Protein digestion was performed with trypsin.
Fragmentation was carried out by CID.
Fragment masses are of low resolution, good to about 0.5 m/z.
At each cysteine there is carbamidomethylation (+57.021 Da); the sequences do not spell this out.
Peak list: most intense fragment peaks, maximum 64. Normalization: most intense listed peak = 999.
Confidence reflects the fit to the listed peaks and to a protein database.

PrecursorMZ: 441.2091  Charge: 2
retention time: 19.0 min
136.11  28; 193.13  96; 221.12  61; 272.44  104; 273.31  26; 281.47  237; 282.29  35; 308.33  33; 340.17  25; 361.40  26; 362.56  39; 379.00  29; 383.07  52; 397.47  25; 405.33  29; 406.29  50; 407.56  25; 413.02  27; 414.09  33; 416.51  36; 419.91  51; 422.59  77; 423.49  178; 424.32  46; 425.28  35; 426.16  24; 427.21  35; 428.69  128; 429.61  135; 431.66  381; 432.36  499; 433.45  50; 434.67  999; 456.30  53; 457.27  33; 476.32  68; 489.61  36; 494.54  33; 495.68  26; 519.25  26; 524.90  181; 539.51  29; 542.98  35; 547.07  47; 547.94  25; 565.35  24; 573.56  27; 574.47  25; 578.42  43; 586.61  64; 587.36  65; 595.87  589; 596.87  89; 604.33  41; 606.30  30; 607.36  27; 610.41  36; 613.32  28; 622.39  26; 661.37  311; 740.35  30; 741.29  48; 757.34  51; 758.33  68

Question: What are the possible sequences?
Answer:
1. GYGQDSVR, probability 0.95

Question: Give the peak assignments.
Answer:
y3: 361.40
y4: 476.32
y5: 604.33
y6: 661.37
b2: 221.12
b4: 406.29
y5-NH3: 587.36
a2: 193.13
p-H2O 2+: 432.36
immonium Y: 136.11

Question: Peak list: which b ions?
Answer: b2 and b4.

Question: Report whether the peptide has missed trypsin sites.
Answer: No missed sites.

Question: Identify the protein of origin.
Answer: ParB/Sulfiredoxin domain-containing protein (A0A8W8LTR8), residues 114 to 121 (other genes whose proteins hold it: 2).

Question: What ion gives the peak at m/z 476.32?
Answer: Ion y4 is the peak at m/z 476.32: the last 4 residues (DSVR), charge 1+.